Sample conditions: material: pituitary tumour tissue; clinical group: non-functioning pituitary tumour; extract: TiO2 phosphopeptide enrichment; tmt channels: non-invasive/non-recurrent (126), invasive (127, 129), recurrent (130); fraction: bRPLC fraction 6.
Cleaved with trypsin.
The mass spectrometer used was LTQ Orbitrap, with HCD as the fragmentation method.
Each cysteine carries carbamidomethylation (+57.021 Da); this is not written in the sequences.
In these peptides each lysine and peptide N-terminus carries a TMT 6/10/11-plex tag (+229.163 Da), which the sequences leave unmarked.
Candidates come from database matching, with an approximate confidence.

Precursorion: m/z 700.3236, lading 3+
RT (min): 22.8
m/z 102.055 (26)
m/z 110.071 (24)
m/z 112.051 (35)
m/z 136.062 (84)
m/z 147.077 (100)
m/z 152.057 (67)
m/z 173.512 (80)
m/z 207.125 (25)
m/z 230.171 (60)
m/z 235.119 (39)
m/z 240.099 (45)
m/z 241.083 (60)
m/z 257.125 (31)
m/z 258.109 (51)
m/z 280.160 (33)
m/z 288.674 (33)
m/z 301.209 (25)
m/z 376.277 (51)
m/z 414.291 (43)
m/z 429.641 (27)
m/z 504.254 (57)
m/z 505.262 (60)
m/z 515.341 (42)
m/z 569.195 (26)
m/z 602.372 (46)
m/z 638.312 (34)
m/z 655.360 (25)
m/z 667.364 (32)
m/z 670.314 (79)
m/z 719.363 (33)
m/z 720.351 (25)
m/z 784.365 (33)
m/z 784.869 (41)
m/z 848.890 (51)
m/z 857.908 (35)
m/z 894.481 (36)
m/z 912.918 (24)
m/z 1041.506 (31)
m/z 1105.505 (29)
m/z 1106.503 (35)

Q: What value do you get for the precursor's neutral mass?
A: The calculation (m/z − 1.00728) × 3 returns 2097.949 Da.

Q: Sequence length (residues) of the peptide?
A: Residue count: 15.

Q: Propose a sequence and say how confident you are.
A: M(ox)QVDQEEPHVEEQQQ [confident]

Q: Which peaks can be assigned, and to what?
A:
102.055: imm. E
110.071: imm. H
147.077: y(1)
230.171: tag ion
257.125: y(2)-H2O
258.109: y(2)-NH3
505.262: b(2)
655.360: b(4)-CH4SO
670.314: b(9)^2
719.363: b(4)
784.365: b(11)^2
784.869: b(11)^2 M+1
848.890: b(12)^2
912.918: b(13)^2
1041.506: b(7)-CH4SO
1105.505: b(7)
1106.503: b(7) M+1

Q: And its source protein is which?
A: Heat shock 70 kDa protein 4 (HSPA4, P34932), residues 522 to 536.

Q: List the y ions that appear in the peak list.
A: y1.

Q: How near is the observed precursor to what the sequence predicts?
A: Calc. m/z 700.3231, error +0.7 ppm.

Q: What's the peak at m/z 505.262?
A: What appears at m/z 505.262 is b(2), namely the first 2 residues (MQ), charge 1+.